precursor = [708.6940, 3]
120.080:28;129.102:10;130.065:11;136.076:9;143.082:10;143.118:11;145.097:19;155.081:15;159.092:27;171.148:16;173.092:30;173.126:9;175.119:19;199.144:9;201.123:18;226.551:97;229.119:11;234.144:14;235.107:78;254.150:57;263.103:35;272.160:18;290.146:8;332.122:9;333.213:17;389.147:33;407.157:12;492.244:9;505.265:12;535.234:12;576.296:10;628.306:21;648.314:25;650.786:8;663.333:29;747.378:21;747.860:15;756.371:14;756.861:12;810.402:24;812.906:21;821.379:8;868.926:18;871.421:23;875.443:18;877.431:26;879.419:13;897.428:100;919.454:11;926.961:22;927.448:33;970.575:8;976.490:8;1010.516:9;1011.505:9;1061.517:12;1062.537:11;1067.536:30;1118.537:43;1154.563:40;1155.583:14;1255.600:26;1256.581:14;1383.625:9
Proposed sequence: ATVVELQQHGWQVINMDR, probability 0.99
Modified residues: none
Formula: C92H146N28O28S
Calculated mass: 2123.0582 Da
Intensity explained: 37%
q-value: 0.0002
Protein match: NAD-binding protein (FOMPIDRAFT_50484, S8F9A1)
Position in protein: 41-58
Measured neutral mass: 2123.060 Da
Order taken from the database: A1-T2, N15-M16
Fragment ions: {"254.150": "b3-H2O", "1118.537": "y9", "173.092": "b2", "159.092": "immonium W", "877.431": "y14++", "1255.600": "y10", "648.314": "y5", "926.961": "y15++", "628.306": "y10++", "812.906": "y13++", "747.378": "y6", "175.119": "y1", "145.097": "a2", "875.443": "y7", "868.926": "y14-NH3++", "272.160": "b3", "747.860": "y12-NH3++", "155.081": "b2-H2O", "756.371": "y12++", "535.234": "y4", "1061.517": "y8", "1062.537": "precursor++", "290.146": "y2", "976.490": "y16++"}

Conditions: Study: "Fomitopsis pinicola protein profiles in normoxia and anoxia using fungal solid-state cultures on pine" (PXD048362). Sample from Fomitopsis pinicola. Peptides were produced with trypsin as the protease. For these measurements the instrument was Orbitrap Exploris 480.